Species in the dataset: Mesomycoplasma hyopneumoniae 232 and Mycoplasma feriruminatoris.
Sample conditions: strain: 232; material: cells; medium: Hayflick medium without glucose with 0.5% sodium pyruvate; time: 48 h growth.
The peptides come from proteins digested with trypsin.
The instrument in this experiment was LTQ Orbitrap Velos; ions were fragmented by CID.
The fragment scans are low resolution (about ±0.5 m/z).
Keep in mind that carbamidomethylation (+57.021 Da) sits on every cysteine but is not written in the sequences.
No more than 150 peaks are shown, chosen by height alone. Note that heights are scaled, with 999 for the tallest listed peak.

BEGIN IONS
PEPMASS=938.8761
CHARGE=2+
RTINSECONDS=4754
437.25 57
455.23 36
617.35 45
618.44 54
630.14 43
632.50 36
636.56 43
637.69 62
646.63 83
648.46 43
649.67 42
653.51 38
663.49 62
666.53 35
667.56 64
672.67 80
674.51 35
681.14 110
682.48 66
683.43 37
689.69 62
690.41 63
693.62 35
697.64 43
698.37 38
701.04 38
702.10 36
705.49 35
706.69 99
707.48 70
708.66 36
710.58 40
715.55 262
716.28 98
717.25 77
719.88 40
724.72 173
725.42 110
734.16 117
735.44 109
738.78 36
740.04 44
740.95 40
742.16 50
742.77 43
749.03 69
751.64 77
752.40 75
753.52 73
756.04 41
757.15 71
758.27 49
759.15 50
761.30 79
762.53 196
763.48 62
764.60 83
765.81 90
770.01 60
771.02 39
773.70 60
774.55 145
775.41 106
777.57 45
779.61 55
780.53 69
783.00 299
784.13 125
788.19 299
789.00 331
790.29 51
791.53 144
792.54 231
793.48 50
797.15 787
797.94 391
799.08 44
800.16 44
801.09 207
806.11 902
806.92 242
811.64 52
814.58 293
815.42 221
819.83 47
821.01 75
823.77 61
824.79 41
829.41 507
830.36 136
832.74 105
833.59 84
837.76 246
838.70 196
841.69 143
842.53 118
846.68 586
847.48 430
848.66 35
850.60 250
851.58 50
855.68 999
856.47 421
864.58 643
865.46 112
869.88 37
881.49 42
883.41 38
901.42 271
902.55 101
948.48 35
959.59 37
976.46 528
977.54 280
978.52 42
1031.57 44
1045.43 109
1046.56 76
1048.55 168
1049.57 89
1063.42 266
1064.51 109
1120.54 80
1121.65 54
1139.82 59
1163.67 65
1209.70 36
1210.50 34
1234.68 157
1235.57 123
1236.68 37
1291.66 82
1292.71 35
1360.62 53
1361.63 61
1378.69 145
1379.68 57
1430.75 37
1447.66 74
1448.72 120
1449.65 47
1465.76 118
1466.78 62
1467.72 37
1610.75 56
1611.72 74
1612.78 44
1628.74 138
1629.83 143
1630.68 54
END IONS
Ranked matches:
- ADENHDFFSGNGSSYVM (prob. 0.99)
Elemental formula: C80H109N21O30S | Precursor error: +0.3 ppm | Intensity explained: 26% | Backbone bonds with an ion: 10 of 16 | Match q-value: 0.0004
Fragment ions: 901.42 -> y9, 1048.55 -> y10, 829.41 -> b7, 976.46 -> b8, 1063.42 -> b9, 1120.54 -> b10, 1234.68 -> b11, 1291.66 -> b12, 1378.69 -> b13, 1465.76 -> b14, 1628.74 -> b15, 864.58 -> b16++, 883.41 -> y9-H2O, 1045.43 -> b9-H2O, 1360.62 -> b13-H2O, 1361.63 -> b13-NH3, 1610.75 -> b15-H2O, 1611.72 -> b15-NH3, 948.48 -> a8, 830.36 -> b7 isotope, 902.55 -> y9 isotope, 977.54 -> b8 isotope, 1046.56 -> b9-H2O isotope, 1049.57 -> y10 isotope, 1064.51 -> b9 isotope, 1121.65 -> b10 isotope, 1235.57 -> b11 isotope, 1292.71 -> b12 isotope, 1379.68 -> b13 isotope, 1466.78 -> b14 isotope, 1612.78 -> b15-NH3 isotope, 1629.83 -> b15 isotope